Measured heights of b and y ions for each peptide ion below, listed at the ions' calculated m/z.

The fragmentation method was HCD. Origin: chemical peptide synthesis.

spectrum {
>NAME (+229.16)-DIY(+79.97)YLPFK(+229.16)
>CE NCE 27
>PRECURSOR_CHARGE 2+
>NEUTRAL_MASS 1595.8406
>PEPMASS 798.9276
mass, rel_int, Ion
345.197, 41, b1
376.276, 35, y1
458.281, 19, b2
523.344, 6, y2
620.397, 100, y3
701.311, 14, b3
733.481, 14, y4
864.374, 14, b4
896.544, 10, y5
977.458, 65, b5
1139.574, 8, y6
1221.579, 10, b7
1252.658, 20, y7
}

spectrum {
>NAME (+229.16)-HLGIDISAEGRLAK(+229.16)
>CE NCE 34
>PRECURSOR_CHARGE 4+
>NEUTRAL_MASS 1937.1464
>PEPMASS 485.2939
mass, rel_int, Ion
184.118, 2, b1++
240.660, 4, b2++
269.171, 20, b3++
325.713, 3, b4++
367.229, 33, b1
376.276, 7, y1
383.226, 54, b5++
387.263, 18, y5++
447.313, 5, y2
451.785, 11, y6++
480.313, 10, b2
483.285, 2, b7++
487.303, 28, y7++
530.819, 100, y8++
537.335, 36, b3
560.397, 4, y3
587.361, 32, y9++
644.875, 50, y10++
650.419, 6, b4
701.417, 4, y11++
729.927, 5, y12++
765.446, 15, b5
}

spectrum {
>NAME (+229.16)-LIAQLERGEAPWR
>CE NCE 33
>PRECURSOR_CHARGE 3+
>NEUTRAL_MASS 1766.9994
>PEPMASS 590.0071
mass, rel_int, Ion
175.119, 100, y1
436.230, 33, y7++
529.288, 33, y4
620.367, 67, b9++
655.885, 67, b10++
}

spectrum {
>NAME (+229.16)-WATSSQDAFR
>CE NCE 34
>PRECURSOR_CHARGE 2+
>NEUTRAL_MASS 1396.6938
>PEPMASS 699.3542
mass, rel_int, Ion
175.119, 65, y1
322.187, 8, y2
393.224, 100, y3
416.250, 36, b1
487.287, 28, b2
508.251, 7, y4
588.334, 24, b3
636.310, 3, y5
675.366, 21, b4
723.342, 5, y6
762.398, 11, b5
810.374, 9, y7
890.457, 6, b6
911.422, 14, y8
982.459, 30, y9
1005.484, 46, b7
1076.521, 10, b8
}

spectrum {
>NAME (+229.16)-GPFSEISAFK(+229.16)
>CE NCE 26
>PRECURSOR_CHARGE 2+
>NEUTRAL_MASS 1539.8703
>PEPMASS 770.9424
mass, rel_int, Ion
287.192, 83, b1
376.276, 85, y1
384.244, 7, b2
523.344, 57, y2
531.313, 30, b3
594.381, 34, y3
618.345, 26, b4
627.850, 23, y9++
681.413, 100, y4
747.387, 88, b5
794.497, 69, y5
860.472, 65, b6
923.540, 32, y6
947.504, 34, b7
1010.572, 37, y7
1018.541, 41, b8
1157.640, 7, y8
1165.609, 49, b9
1254.693, 60, y9
}

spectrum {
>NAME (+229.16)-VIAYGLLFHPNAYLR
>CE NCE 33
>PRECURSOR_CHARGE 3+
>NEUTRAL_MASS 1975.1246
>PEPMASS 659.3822
mass, rel_int, Ion
175.119, 7, y1
329.239, 3, b1
367.203, 4, y6++
435.733, 17, y7++
442.323, 3, b2
509.267, 5, y8++
513.360, 6, b3
522.303, 2, y4
565.809, 4, y9++
622.374, 12, b9++
636.346, 5, y5
676.423, 5, b4
727.922, 2, b11++
732.393, 1, y12++
733.399, 100, y6
763.440, 3, b12++
767.912, 2, y13++
824.454, 3, y14++
844.972, 6, b13++
846.529, 33, b6
870.458, 20, y7
901.514, 4, b14++
959.613, 30, b7
1017.526, 13, y8
1106.681, 19, b8
1130.611, 2, y9
}

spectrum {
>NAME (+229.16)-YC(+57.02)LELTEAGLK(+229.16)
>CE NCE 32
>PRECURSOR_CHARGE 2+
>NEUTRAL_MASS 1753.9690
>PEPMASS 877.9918
mass, rel_int, Ion
376.276, 88, y1
393.234, 61, b1
489.360, 22, y2
546.381, 60, y3
553.264, 54, b2
617.418, 70, y4
666.348, 35, b3
746.461, 37, y5
795.391, 100, b4
847.509, 65, y6
908.475, 57, b5
960.593, 51, y7
1009.523, 34, b6
1089.635, 41, y8
1138.565, 47, b7
1202.719, 23, y9
1209.602, 34, b8
1266.624, 32, b9
1362.750, 41, y10
1379.708, 23, b10
}